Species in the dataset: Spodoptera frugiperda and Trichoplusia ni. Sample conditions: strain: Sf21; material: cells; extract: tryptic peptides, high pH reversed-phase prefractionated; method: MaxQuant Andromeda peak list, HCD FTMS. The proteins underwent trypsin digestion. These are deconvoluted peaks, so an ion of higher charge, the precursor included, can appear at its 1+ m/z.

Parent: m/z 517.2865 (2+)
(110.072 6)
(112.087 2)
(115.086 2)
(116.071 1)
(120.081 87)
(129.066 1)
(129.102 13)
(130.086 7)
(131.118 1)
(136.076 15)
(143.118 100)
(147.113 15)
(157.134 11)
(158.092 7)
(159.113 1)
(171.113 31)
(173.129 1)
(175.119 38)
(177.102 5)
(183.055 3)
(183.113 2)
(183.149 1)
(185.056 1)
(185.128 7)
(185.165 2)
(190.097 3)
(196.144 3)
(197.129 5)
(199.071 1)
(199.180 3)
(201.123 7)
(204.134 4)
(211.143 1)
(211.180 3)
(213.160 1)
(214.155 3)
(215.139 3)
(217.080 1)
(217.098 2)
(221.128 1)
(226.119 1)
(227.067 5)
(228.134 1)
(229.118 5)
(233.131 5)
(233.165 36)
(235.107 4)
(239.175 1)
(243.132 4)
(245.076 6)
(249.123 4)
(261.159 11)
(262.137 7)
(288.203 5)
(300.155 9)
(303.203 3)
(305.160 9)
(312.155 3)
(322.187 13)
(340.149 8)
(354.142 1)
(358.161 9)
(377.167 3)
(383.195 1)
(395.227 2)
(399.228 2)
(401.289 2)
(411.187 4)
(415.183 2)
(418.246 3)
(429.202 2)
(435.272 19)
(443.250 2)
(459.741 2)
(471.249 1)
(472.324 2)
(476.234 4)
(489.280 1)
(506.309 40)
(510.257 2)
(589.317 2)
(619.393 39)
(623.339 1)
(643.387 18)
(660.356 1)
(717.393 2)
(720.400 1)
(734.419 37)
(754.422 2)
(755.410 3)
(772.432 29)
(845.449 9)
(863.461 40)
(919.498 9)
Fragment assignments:
mz,ion
112.087,Imm-R-NH3
120.081,Imm-F
143.118,a2
157.134,int. LA-CO
158.092,y1-NH3
171.113,b2
175.119,y1
185.128,int. LA
201.123,int. DL-CO
215.139,int. LE-CO
217.080,int. ED-CO
227.067,int. ED-H2O
229.118,int. DL
233.165,int. LF-CO
243.132,int. LE
245.076,int. ED
261.159,int. LF
300.155,b3
305.160,y2-NH3
322.187,y2
340.149,int. LED-H2O
358.161,int. LED
415.183,b4
418.246,y3-NH3
435.272,y3
471.249,int. LEDL
489.280,y4-NH3
506.309,y4
510.257,b5-H2O
619.393,y5
717.393,y6-NH3
734.419,y6
845.449,y7-H2O
863.461,y7
Call: GLEDLALFR (very strong, 99%)
PTMs: none | Formula: C47H76N12O14 | Calculated monoisotopic mass: 1032.5604 Da | Error: -1.9 ppm | Bond coverage: 7 of 8 | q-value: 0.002 | Termini: one end was not made by the enzyme